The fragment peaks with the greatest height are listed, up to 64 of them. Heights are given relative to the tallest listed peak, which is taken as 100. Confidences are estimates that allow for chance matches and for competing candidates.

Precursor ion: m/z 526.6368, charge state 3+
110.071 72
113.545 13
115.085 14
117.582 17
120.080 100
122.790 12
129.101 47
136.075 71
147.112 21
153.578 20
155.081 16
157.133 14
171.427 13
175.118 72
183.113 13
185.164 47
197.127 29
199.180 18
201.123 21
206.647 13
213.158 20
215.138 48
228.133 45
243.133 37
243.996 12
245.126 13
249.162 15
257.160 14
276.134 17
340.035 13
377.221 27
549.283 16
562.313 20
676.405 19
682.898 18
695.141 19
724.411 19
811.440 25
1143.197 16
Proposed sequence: ELLVLAQSHADLIR
Estimated probability: 90%
Modifications: none | Formula: C70H120N20O21 | Calculated mass: 1576.8937 Da | Precursor mass error: -3.2 ppm | Share of listed intensity explained: 28% | Protein: D-lactate dehydrogenase (cytochrome) (NITMOv2_1866, A0A0K2GBE0) | Position in protein: 225-238 | Species: Nitrospira moscoviensis | Precursor neutral mass: 1576.889 Da | Order taken from the database: E1-L2, L3-V4, L5-Q7, H9-I13
Matched peaks:
110.071 72 H immonium
113.545 13 unknown
115.085 14 unknown
117.582 17 unknown
120.080 100 unknown
122.790 12 unknown
129.101 47 unknown
136.075 71 unknown
147.112 21 unknown
153.578 20 unknown
155.081 16 unknown
157.133 14 unknown
171.427 13 unknown
175.118 72 y1
183.113 13 unknown
185.164 47 unknown
197.127 29 unknown
199.180 18 unknown
201.123 21 unknown
206.647 13 unknown
213.158 20 unknown
215.138 48 a2
228.133 45 unknown
243.133 37 b2
243.996 12 unknown
245.126 13 unknown
249.162 15 unknown
257.160 14 unknown
276.134 17 unknown
340.035 13 unknown
377.221 27 unknown
549.283 16 unknown
562.313 20 y10++
676.405 19 unknown
682.898 18 unknown
695.141 19 unknown
724.411 19 y6
811.440 25 y7
1143.197 16 unknown

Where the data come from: Organism: Nitrospira moscoviensis. Digestion: trypsin. Acquisition instrument: Q Exactive.